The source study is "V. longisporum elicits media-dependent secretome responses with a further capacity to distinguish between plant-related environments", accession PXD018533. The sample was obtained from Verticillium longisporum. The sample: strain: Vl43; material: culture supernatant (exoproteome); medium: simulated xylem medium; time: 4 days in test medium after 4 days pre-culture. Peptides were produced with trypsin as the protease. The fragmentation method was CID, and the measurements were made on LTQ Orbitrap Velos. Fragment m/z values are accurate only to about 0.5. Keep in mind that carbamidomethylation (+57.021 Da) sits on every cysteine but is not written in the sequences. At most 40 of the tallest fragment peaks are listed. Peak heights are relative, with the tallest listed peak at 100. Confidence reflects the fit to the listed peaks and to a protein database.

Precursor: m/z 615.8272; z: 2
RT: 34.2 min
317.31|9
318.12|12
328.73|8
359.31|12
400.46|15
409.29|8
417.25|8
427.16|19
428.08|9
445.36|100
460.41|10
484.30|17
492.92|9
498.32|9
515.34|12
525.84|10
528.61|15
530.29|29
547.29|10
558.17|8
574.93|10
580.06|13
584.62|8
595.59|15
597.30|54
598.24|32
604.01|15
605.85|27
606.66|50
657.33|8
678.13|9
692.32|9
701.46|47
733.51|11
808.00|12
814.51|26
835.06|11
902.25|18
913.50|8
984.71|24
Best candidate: FVAVIGEDAGPR (0.99)
Modifications: none; Formula: C55H87N15O17; Theoretical neutral mass: 1229.6404 Da; Mass error: -0.5 ppm; Explained intensity: 34%; Bonds covered: 6 of 11; Precursor neutral mass: 1229.640 Da
Matched peaks:
- b3, 318.12
- y4, 400.46
- b4, 417.25
- y10++, 492.92
- y5-NH3, 498.32
- y5, 515.34
- b5, 530.29
- p-H2O++, 606.66
- y7, 701.46
- y8, 814.51
- y9, 913.50
- y10, 984.71